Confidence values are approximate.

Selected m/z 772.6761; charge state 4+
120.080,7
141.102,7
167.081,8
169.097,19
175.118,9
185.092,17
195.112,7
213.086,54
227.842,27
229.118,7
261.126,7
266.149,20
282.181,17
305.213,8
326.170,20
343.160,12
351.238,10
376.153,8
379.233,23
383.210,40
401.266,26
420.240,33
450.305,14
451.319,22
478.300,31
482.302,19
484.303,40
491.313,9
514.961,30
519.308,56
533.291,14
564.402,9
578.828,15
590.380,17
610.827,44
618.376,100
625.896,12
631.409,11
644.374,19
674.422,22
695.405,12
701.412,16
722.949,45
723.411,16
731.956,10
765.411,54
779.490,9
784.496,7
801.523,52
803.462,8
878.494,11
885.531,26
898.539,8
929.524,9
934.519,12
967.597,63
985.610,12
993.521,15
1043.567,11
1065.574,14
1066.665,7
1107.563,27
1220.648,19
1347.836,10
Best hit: [TMTpro]-DVVM[Oxidation]LDNLPDLPPALVPS[Phospho]PPK[TMTpro]R
Chance of being right: 99%
Modifications: a TMTpro tag on the N-terminus, oxidation on M4, phosphorylation on S18 and a TMTpro tag on K21 | Formula: C124[13C]14H230N29[15N]4O41PS | Calculated monoisotopic mass: 3086.6736 Da | Source protein: RNA polymerase II-associated protein 1 (RPAP1, Q9BWH6) | Protein positions: 55-76 | Neutral mass: 3086.675 Da | Residues the ladder does not order: P9-L11, P13-V16, P17-S18, P19-K21
Assignments:
120.080,7 ?
141.102,7 int(PA-CO)
167.081,8 ?
169.097,19 int(PA)
175.118,9 y1
185.092,17 int(PD-CO)
195.112,7 int(PP)
213.086,54 int(PD)
227.842,27 ?
229.118,7 int(LD)
261.126,7 int(M[Oxidation]L)
266.149,20 int(PPA)
282.181,17 int(PAL)
305.213,8 intact tag
326.170,20 int(LPD)
343.160,12 int(LDN)
351.238,10 ?
376.153,8 int(M[Oxidation]LD)
379.233,23 int(LPPA)
383.210,40 ?
401.266,26 y4++
420.240,33 b1
450.305,14 ?
451.319,22 ?
478.300,31 int(PPALV)
482.302,19 ?
484.303,40 y6-H3PO4++
491.313,9 a2
514.961,30 y11+++
519.308,56 b2
533.291,14 y6++
564.402,9 ?
578.828,15 ?
590.380,17 a3
610.827,44 ?
618.376,100 b3
625.896,12 y9-H3PO4++
631.409,11 ?
644.374,19 ?
674.422,22 y10-H3PO4++
695.405,12 ?
701.412,16 b4-CH4SO
722.949,45 y11-H3PO4++
723.411,16 y10++
731.956,10 ?
765.411,54 b4
779.490,9 y12-H3PO4++
784.496,7 y4-NH3
801.523,52 y4
803.462,8 ?
878.494,11 b5
885.531,26 y14-H3PO4++
898.539,8 ?
929.524,9 b6-CH4SO
934.519,12 y14++
967.597,63 y6-H3PO4
985.610,12 ?
993.521,15 b6
1043.567,11 b7-CH4SO
1065.574,14 y6
1066.665,7 y7-H3PO4
1107.563,27 b7
1220.648,19 b8
1347.836,10 y10-H3PO4

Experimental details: The sample derives from Homo sapiens. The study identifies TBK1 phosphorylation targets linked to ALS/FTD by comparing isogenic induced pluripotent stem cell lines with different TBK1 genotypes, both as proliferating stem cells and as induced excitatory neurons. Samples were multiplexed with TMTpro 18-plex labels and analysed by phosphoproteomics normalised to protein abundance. The sample: method: TMTpro 18-plex, Orbitrap HCD MS2. The peptides come from proteins digested with trypsin. Fragment ions were generated by HCD.